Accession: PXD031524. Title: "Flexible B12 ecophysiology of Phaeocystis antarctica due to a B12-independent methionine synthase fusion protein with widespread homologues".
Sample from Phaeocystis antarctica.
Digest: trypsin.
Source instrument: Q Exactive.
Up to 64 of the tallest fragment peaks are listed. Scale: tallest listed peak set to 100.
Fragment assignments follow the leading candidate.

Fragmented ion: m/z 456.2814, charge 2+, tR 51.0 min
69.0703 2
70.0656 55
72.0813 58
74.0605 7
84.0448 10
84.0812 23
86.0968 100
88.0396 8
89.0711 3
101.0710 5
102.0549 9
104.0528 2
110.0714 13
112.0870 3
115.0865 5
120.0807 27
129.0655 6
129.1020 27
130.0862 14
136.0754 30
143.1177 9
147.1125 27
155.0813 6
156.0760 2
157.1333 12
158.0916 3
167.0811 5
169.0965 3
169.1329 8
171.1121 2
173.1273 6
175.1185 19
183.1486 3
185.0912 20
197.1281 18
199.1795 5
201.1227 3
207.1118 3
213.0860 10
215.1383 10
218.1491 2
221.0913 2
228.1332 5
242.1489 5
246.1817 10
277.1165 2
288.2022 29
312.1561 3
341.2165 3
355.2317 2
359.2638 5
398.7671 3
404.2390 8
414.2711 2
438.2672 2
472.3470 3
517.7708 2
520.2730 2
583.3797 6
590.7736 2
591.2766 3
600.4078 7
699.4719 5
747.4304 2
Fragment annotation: 147.11 is y1 | 246.18 is y2 | 359.26 is y3 | 472.35 is y4 | 600.41 is y5 | 699.47 is y6 | 398.77 is y7^2 | 213.09 is b2 | 312.16 is b3 | 129.10 is y1-H2O | 130.09 is y1-NH3 | 583.38 is y5-NH3 | 747.43 is b7-H2O | 88.04 is a1 | 185.09 is a2 | 169.13 is internal PV-CO | 197.13 is internal PV | 228.13 is internal VQ | 242.15 is internal QI | 341.22 is internal VQI | 355.23 is internal QIL | 438.27 is internal PVQI | 70.07 is imm P | 72.08 is imm V | 84.04 is imm Q-NH3 | 84.08 is imm K-NH3 | 86.10 is imm L/I | 101.07 is imm Q
Candidates, best first:
1. DPVQILVK: almost certain, 99%
PTMs: none | Chemical formula: C42H74N10O12 | Bonds covered: 7 of 7 | Measured neutral mass: 910.548 Da | Residues whose order the peaks leave open: none